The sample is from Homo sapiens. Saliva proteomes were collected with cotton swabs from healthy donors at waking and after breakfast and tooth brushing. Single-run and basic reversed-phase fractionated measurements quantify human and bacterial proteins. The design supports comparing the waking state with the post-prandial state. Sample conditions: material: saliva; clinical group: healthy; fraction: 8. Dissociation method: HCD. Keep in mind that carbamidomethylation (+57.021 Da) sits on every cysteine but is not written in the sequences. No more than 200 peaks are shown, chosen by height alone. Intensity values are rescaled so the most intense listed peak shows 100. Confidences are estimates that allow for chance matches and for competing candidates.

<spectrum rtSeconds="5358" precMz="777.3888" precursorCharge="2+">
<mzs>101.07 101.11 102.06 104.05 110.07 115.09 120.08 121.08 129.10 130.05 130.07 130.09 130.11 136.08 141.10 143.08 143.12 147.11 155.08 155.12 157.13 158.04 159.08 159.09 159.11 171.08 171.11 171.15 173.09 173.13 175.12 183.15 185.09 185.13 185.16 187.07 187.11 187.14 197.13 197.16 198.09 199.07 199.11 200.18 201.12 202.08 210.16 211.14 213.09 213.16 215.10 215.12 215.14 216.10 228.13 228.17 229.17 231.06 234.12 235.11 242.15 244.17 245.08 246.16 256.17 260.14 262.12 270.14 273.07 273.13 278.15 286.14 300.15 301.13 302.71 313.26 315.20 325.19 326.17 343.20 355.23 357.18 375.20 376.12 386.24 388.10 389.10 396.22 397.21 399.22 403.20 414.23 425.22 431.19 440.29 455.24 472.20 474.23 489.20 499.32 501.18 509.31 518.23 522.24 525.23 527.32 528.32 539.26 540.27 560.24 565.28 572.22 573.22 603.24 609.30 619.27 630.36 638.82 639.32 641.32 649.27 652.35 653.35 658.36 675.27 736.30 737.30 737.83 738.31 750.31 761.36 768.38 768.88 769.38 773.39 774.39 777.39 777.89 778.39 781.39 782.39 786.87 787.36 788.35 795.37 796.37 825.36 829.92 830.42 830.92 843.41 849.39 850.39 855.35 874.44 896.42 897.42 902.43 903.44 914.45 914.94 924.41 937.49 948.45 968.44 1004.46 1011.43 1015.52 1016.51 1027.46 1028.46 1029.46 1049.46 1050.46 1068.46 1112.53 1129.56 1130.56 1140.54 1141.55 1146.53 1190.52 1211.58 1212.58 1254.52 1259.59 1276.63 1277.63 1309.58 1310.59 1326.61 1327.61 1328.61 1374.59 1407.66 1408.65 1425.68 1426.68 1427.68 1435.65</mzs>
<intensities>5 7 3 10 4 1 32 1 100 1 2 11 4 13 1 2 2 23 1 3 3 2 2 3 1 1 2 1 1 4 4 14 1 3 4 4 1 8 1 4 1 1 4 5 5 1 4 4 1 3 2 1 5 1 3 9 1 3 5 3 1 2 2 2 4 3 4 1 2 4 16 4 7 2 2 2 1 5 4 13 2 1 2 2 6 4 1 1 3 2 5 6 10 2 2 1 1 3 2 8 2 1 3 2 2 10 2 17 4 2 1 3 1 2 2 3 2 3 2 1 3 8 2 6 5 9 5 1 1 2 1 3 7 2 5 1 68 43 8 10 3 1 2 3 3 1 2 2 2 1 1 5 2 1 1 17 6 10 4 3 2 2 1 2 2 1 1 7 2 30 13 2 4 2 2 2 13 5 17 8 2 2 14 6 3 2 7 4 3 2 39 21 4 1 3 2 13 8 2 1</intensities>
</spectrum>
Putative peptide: KVDALMDEINFMK (99%)
Modified residues: none | Molecular formula: C68H112N16O21S2 | Error: +0.1 ppm | Explained intensity: 76% | Bonds covered: 12 of 12 | Neutral mass: 1552.763 Da | Residues whose order the peaks leave open: none
Peak assignments:
  147.11 y1
  278.15 y2
  425.22 y3
  539.26 y4
  652.35 y5
  781.39 y6
  896.42 y7
  1027.46 y8
  1140.54 y9
  1211.58 y10
  1326.61 y11
  1425.68 y12
  228.17 b2
  343.20 b3
  414.23 b4
  527.32 b5
  658.36 b6
  773.39 b7
  902.43 b8
  1015.52 b9
  1129.56 b10
  565.28 b10^2
  1276.63 b11
  638.82 b11^2
  1407.66 b12
  129.10 y1-H2O
  130.09 y1-NH3
  260.14 y2-H2O
  522.24 y4-NH3
  1309.58 y11-NH3
  210.16 b2-H2O
  211.14 b2-NH3
  325.19 b3-H2O
  326.17 b3-NH3
  396.22 b4-H2O
  397.21 b4-NH3
  509.31 b5-H2O
  1112.53 b10-NH3
  1259.59 b11-NH3
  101.11 a1
  200.18 a2
  315.20 a3
  386.24 a4
  499.32 a5
  630.36 a6
  874.44 a8
  768.38 precursor-H2O^2
  768.88 precursor-NH3^2
  777.39 precursor^2
  157.13 internal AL-CO
  159.08 internal DA-CO
  185.13 internal AL
  187.07 internal DA
  187.11 internal VD-CO
  215.10 internal VD
  228.13 internal IN
  234.12 internal NF-CO
  245.08 internal DE
  262.12 internal NF
  286.14 internal VDA
  300.15 internal DAL
  357.18 internal EIN
  375.20 internal INF
  376.12 internal MDE
  399.22 internal VDAL
  431.19 internal DALM
  472.20 internal DEIN
  489.20 internal LMDE
  102.06 imm. E
  104.05 imm. M
  120.08 imm. F
  121.08 imm. F isotope
  229.17 b2 isotope
  528.32 b5 isotope
  540.27 y4 isotope
  639.32 b11^2 isotope
  653.35 y5 isotope
  769.38 precursor-NH3^2 isotope
  774.39 b7 isotope
  777.89 precursor^2 isotope
  778.39 precursor^2 2nd isotope
  782.39 y6 isotope
  897.42 y7 isotope
  903.44 b8 isotope
  1016.51 b9 isotope
  1028.46 y8 isotope
  1029.46 y8 2nd isotope
  1130.56 b10 isotope
  1141.55 y9 isotope
  1212.58 y10 isotope
  1277.63 b11 isotope
  1310.59 y11-NH3 isotope
  1327.61 y11 isotope
  1328.61 y11 2nd isotope
  1426.68 y12 isotope
  1427.68 y12 2nd isotope
Probable co-eluting peptide: TLYEM(ox)ELSQMQSHASDTSVVLSMDNNR [z=4] - y1 175.12, b2 215.14, y3 403.20, y4 518.23, y5 649.27, y6 736.30, y7 849.39, y8 948.45